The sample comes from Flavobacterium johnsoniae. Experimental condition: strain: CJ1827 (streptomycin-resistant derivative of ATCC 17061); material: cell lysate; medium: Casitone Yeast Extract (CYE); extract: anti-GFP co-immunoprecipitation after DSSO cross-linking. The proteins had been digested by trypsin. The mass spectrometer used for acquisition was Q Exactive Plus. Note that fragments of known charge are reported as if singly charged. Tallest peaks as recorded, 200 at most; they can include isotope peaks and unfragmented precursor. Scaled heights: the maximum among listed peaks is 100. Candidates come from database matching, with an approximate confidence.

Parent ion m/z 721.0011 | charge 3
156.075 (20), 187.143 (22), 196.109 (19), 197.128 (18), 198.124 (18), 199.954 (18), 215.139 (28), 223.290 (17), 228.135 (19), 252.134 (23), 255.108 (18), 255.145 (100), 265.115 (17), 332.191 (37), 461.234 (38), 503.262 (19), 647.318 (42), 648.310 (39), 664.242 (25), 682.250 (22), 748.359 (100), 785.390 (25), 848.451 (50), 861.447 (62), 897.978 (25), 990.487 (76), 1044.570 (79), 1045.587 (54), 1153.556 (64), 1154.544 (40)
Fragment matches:
y6 748.359
y8 990.487
y9 1153.556
y7 861.447
y5 647.318
y4 461.234
y3 332.191
internal LT 215.139
b7-18 664.242
internal LT-28 187.143
b7 682.250
internal LN 228.135
internal LT-18 197.128
Matches: {"SDM(+15.99)GAGFLNVYELTWEGQK": "90%"}
Calculated mass: 2159.9834 Da | Precursor mass error: -0.9 ppm | Matched intensity: 49% | Order taken from the database: S1-F7, L8-V10, G17-K19